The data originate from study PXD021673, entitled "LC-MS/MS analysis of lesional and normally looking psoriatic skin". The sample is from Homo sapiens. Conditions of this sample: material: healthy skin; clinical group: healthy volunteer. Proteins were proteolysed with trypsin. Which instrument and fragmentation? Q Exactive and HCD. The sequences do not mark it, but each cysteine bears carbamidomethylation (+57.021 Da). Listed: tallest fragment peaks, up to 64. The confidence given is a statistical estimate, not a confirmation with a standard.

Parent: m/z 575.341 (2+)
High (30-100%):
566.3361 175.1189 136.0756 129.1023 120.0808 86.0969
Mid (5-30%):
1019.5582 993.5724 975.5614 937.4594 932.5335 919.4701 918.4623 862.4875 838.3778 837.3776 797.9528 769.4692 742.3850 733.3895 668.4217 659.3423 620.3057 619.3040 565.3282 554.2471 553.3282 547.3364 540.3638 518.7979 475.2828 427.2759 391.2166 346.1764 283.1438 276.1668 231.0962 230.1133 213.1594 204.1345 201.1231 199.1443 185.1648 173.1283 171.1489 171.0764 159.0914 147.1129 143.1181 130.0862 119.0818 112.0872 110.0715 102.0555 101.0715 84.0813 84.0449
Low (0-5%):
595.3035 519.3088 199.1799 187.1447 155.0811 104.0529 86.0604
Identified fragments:
175.1189,y1
475.2828,y7(2+)
518.7979,y8(2+)
201.1231,b2
975.5614,b8
427.2759,y3-NH3
540.3638,y4-NH3
668.4217,y5-NH3
769.4692,y6-NH3
932.5335,y7-NH3
1019.5582,y8-NH3
346.1764,b3-H2O
173.1283,a2
566.3361,prec-H2O(2+)
230.1133,int(TQ)
84.0449,Imm-Q-NH3
86.0969,Imm-L/I
101.0715,Imm-Q
112.0872,Imm-R-NH3
136.0756,Imm-Y
Top candidate: LSYTQLLRR
Match confidence: 90%
Other candidates: none found
Theoretical neutral mass: 1148.6666 Da
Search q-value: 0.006
From protein: Plectin (PLEC, Q15149)
Protein positions: 3992-4000
Protein's organism: Homo sapiens
Order not shown by the fragments: Y3-R8